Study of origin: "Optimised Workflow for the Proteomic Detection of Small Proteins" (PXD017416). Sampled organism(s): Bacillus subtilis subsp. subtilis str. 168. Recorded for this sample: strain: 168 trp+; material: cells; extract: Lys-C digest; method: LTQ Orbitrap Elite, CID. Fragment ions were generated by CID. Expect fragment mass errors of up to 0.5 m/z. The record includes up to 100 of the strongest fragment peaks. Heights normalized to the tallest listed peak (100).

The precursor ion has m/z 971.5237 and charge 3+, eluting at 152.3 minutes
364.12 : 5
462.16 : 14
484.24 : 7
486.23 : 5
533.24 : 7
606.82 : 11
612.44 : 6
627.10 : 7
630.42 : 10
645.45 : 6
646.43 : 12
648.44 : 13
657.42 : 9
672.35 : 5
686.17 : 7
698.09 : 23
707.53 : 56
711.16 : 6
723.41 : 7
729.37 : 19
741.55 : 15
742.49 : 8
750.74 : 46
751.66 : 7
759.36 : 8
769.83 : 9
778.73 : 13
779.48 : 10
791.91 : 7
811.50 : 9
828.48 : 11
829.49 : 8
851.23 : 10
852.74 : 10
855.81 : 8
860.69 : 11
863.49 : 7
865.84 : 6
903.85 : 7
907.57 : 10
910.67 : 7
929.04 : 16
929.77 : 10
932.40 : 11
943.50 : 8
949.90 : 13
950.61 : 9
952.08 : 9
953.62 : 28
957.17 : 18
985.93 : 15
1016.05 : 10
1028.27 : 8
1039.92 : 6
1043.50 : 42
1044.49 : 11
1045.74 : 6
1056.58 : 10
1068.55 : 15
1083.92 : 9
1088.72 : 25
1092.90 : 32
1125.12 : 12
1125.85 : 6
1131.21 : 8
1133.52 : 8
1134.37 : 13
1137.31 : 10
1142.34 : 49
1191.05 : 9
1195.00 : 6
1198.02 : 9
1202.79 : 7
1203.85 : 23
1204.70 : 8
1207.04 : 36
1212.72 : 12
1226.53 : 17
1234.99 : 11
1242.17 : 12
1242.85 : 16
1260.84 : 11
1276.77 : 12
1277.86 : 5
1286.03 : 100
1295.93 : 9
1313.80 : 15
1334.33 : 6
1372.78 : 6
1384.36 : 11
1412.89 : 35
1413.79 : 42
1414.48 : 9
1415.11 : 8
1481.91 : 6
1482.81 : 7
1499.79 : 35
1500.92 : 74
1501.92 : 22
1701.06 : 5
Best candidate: [Carbamidomethyl]-DGISAEVVDLRTVSPLDIDTIIASVEK
Estimated confidence: tentative, 45%
Also possible: D[Carbamidomethyl]GISAEVVDLRTVSPLDIDTIIASVEK - speculative, 10%
Neutral mass: 2911.549 Da
Interpreted peaks (first sequence): 462.16 is y4; 533.24 is y5; 606.82 is b11(2+); 612.44 is b6-H2O; 630.42 is b6; 646.43 is y6; 657.42 is b12(2+) or y18(3+); 698.09 is b13-H2O(2+); 707.53 is y13(2+); 729.37 is b7; 741.55 is y7-H2O or b14-H2O(2+); 750.74 is b14(2+); 759.36 is y7; 828.48 is b8; 851.23 is y16(2+); 855.81 is b16(2+); 860.69 is y8; 929.04 is y17(2+); 943.50 is b9; 985.93 is y18(2+); 1043.50 is y19(2+); 1056.58 is b10; 1088.72 is y10; 1092.90 is y20(2+); 1134.37 is b21(2+); 1142.34 is y21(2+); 1191.05 is b22(2+); 1203.85 is y11; 1204.70 is y11 iso1; 1207.04 is y22(2+); 1212.72 is b11; 1226.53 is b23(2+); 1242.17 is y23(2+); 1260.84 is b24-H2O(2+); 1286.03 is y24(2+); 1313.80 is b12; 1412.89 is b13; 1413.79 is y13; 1481.91 is b14-H2O; 1499.79 is b14; 1500.92 is y14; 1501.92 is y14 iso1; 1701.06 is y16